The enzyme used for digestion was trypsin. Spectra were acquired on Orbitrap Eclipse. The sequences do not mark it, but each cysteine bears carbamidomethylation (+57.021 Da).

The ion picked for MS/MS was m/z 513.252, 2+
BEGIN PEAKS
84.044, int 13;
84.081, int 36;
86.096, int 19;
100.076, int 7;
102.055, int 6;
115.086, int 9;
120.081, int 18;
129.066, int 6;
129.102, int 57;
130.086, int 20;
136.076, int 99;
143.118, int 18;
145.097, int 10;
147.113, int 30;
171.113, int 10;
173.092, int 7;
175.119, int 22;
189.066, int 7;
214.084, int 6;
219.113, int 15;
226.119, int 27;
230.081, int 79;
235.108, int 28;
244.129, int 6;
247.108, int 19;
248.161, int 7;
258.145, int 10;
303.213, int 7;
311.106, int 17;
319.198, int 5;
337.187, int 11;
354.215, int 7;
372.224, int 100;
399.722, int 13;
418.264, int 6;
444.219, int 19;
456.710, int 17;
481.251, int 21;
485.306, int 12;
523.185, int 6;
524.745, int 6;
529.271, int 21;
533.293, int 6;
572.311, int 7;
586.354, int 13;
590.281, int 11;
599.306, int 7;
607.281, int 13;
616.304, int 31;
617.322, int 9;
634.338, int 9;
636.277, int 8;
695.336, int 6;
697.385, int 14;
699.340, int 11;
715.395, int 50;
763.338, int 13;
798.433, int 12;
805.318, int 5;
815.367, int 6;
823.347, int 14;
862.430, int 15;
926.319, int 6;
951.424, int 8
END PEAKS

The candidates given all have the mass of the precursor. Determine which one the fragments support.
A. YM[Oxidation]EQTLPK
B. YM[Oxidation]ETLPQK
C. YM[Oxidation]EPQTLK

B, which is YM[Oxidation]ETLPQK. Matches (b and y ions) = 5 for A, 7 for B and 5 for C.

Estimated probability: 0.99
Identified fragments: 84.04: Imm-E-H2O, 84.08: Imm-K-NH3, 86.10: Imm-L/I, 102.06: Imm-E, 129.10: y1-H2O, 130.09: y1-NH3, 136.08: Imm-Y, 147.11: y1, 247.11: b2-CH4SO, 258.15: y2-NH3, 311.11: b2, 354.22: y3-H2O, 372.22: y3, 481.25: parent-CH4SO++, 485.31: y4, 523.19: b4-H2O, 586.35: y5, 590.28: b5-CH4SO, 697.39: y6-H2O, 715.40: y6, 798.43: y7-CH4SO, 862.43: y7